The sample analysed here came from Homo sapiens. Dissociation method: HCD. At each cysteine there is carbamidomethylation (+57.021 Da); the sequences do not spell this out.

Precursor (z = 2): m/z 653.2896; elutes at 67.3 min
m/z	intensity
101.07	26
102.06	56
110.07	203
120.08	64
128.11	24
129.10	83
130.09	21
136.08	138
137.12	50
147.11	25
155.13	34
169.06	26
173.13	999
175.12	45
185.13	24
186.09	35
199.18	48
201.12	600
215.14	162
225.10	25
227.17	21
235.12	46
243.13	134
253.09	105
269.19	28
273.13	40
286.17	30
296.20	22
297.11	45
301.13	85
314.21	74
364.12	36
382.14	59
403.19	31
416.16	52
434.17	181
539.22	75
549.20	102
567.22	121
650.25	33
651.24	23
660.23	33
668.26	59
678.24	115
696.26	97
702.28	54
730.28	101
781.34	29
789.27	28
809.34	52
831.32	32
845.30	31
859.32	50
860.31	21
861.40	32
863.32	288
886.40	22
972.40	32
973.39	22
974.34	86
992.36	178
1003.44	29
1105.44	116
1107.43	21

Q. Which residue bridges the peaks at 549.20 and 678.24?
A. The residue matching the gap of 129.04 is glutamate (E), residue mass 129.04.

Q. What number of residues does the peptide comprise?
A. Number of residues: 11.

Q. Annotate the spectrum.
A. 434.17 y3 +HYN[Deamidated], 549.20 y4 +D, 678.24 y5 +E, 863.32 y7 +GQ, 992.36 y8 +E, 1105.44 y9 +L, 201.12 b2 +SL, 314.21 b3 +L, 416.16 y3-H2O, 660.23 y5-H2O, 789.27 y6-NH3, 845.30 y7-H2O, 296.20 b3-H2O, 173.13 a2, 186.09 int(GQ), 199.18 int(LL-CO), 215.14 int(LE-CO), 225.10 int(DH-CO), 227.17 int(LL), 243.13 int(LE), 253.09 int(DH), 273.13 int(HY-CO), 301.13 int(HY), 364.12 int(EDH-H2O), 382.14 int(EDH), 101.07 Q immonium, 102.06 E immonium, 110.07 H immonium, 136.08 Y immonium

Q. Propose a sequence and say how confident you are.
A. SLLEGQEDHYN[Deamidated] [99%]

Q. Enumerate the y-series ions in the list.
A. y3, y4, y5, y7, y8 and y9.

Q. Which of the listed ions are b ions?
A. b2 and b3.

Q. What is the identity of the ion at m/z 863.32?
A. m/z 863.32 is identified as y7, representing the last 7 residues (GQEDHYN), charge 1+.

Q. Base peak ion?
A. mz=173.13; ion=a2; description=the first 2 residues (SL), charge 1+, minus CO